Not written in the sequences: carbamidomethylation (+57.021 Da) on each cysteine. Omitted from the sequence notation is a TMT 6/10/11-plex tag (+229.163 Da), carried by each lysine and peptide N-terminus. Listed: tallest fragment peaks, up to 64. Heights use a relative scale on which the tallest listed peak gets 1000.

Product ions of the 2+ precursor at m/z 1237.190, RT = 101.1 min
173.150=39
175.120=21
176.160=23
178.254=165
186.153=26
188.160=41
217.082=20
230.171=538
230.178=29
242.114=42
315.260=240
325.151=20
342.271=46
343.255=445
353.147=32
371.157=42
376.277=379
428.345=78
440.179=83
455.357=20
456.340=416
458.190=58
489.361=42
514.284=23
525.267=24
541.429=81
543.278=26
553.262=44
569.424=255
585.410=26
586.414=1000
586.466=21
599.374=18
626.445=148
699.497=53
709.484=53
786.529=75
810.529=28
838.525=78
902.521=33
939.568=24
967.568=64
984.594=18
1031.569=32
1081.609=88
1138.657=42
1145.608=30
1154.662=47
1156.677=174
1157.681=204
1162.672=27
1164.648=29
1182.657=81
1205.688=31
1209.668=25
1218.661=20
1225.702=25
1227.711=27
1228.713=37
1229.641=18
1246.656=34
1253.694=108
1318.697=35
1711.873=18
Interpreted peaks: internal-SE = 217.082; whole tag = 230.171; internal-PGS = 242.114; a1 = 315.260; b1 = 343.255; internal-PGSE = 371.157; y1 = 376.277; a2 = 428.345; b2 = 456.340; internal-PGSES = 458.190; y2 = 489.361; a3 = 541.429; b3 = 569.424; y3 = 586.414; b4 = 626.445; y4 = 699.497; b5-CH4SO = 709.484; y5 = 786.529; b6-CH4SO = 838.525; b6 = 902.521; b7-CH4SO = 967.568; y7-H2O = 984.594; b7 = 1031.569; b8-CH4SO = 1081.609; b8 = 1145.608; y9 = 1156.677; y9 isotope = 1157.681; b9-CH4SO = 1182.657; a9 = 1218.661; y10 = 1227.711; y10 isotope = 1228.713; b9-NH3 = 1229.641; b9 = 1246.656; b10-CH4SO = 1253.694
Candidate peptides: {"ILIGM(ox)EENTAPGSESIPLK": "firm, 99%"}
PTMs: oxidation on M5
Elemental formula: C103[13C]8H187N23[15N]2O35S
Bonds covered: 14 of 18
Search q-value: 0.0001
Protein: O-antigen polymerase (Dhaf_4478, B8FWI1)
Taxon: Desulfitobacterium hafniense
Measured neutral mass: 2472.365 Da
Stretches of unproven order: M5-E6, P11-E14

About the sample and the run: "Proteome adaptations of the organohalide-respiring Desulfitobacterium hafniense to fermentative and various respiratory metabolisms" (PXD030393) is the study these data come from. Origin (species): Desulfitobacterium hafniense DCB-2. Protein cleavage by trypsin. The instrument in this experiment was Orbitrap Fusion Lumos; ions were fragmented by HCD.